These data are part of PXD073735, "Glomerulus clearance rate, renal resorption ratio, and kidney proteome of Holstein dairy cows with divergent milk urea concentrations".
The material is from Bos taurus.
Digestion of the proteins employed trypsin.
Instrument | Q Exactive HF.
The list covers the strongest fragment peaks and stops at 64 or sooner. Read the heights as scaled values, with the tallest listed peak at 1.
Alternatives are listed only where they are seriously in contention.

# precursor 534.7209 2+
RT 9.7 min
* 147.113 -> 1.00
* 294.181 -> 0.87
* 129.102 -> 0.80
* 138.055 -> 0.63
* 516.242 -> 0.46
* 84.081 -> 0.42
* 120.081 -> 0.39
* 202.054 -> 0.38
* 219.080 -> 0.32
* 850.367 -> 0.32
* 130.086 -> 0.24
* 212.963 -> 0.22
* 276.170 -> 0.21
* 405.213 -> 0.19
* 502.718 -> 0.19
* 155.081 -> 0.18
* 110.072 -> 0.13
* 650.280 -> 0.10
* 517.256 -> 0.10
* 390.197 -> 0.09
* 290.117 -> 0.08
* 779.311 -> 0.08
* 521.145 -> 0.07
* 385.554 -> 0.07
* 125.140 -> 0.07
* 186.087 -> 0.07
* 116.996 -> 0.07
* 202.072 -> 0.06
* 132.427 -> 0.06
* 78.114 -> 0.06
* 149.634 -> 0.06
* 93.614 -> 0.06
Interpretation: AM(ox)AEEMNEK (99%)
PTMs: oxidation on M2
Elemental formula: C41H69N11O18S2
Monoisotopic mass: 1067.4263 Da
Share of listed intensity explained: 47%
Bonds covered: 5 of 8
Source protein: Caveolin-1 (CAV1, P79132)
Species: Bos taurus
Observed mass: 1067.427 Da
Stretches of unproven order: A1-M2, E5-M6, N7-E8
Labelled peaks:
147.11	y1
390.20	y3
650.28	y5
850.37	y7
219.08	b2
290.12	b3
129.10	y1-H2O
130.09	y1-NH3
155.08	b2-CH4SO
502.72	precursor-CH4SO++
84.08	K-NH3 immonium